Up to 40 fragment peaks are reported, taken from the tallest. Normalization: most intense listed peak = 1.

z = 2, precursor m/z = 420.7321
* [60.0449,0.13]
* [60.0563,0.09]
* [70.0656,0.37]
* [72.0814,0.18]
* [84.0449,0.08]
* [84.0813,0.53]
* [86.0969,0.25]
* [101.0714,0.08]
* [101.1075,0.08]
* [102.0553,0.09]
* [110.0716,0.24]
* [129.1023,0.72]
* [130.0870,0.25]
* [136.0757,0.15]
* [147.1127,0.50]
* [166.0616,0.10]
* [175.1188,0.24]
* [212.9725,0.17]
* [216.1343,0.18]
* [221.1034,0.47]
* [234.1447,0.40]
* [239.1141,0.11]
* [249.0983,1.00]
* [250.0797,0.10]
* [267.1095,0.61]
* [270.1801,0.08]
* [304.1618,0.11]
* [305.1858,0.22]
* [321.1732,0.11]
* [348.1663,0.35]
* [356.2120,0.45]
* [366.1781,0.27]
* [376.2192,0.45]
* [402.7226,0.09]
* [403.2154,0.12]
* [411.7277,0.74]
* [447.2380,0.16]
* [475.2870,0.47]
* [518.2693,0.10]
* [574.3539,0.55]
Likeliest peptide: EHVVAASK (almost certain, 99%)
Elemental formula: C36H61N11O12
Precursor error: -0.6 ppm
Share of listed intensity explained: 79%
Residues the ladder does not order: none
Assigned peaks: 60.0449 (S immonium), 72.0814 (V immonium), 84.0449 (E-H2O immonium), 84.0813 (K-NH3 immonium), 101.1075 (K immonium), 102.0553 (a1), 110.0716 (H immonium), 129.1023 (y1-H2O), 130.0870 (y1-NH3), 147.1127 (y1), 216.1343 (y2-H2O), 234.1447 (y2), 239.1141 (a2), 249.0983 (b2-H2O), 267.1095 (b2), 270.1801 (internal VVA), 304.1618 (b6++), 305.1858 (y3), 348.1663 (b3-H2O), 356.2120 (y7++), 366.1781 (b3), 376.2192 (y4), 411.7277 (parent-H2O++), 447.2380 (b4-H2O), 475.2870 (y5), 518.2693 (b5-H2O), 574.3539 (y6)

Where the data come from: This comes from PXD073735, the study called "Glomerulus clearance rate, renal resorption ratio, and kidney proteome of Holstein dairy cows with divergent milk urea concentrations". The material is from Bos taurus. Recorded for this sample: strain: German Holstein; material: kidney cortex and medulla; medium: total mixed ration, 15% crude protein. Digestion protease: trypsin. These spectra were measured on Q Exactive HF.